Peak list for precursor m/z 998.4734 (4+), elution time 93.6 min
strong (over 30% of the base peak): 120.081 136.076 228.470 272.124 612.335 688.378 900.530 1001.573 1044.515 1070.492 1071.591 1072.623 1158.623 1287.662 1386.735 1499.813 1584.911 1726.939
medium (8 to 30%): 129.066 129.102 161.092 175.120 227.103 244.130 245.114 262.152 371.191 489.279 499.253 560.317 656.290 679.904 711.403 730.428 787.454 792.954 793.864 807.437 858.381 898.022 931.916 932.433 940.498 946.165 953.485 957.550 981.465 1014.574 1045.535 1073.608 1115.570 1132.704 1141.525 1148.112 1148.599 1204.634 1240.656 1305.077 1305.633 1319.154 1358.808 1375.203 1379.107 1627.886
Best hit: RFHNQQDAENAFQEFVESQSTDFYATGINQLISR [fairly high]
Chemical formula: C174H256N50O59; Calculated mass: 3989.8569 Da; Intensity explained: 21%; Cleavages seen: 12 of 33; Observed mass: 3989.864 Da; Order not shown by the fragments: R1-A11, F12-Q13, E17-D22, F23-Y24, G27-I28, N29-I32
Fragment matches: [(120.081, "immonium F"), (136.076, "immonium Y"), (900.530, "y8+"), (1001.573, "y9+"), (1072.623, "y10+"), (858.381, "b14++"), (656.290, "b11++"), (730.428, "y6+"), (931.916, "b15++"), (175.120, "y1+"), (262.152, "y2+"), (981.465, "b16++"), (1305.077, "b22++"), (793.864, "b13++")]

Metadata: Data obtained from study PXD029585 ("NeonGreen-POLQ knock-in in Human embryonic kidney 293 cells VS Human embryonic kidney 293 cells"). Organism of origin: Homo sapiens. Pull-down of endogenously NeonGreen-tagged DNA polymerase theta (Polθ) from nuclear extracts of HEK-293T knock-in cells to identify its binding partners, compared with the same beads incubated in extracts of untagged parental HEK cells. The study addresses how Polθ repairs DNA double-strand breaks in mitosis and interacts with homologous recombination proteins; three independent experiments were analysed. The sample: strain: HEK-293T; material: nuclear extract; extract: mNeonGreen-Trap immunoprecipitation. Cleaved with trypsin. Fragmentation was carried out by HCD, with Orbitrap Exploris 480 as the instrument.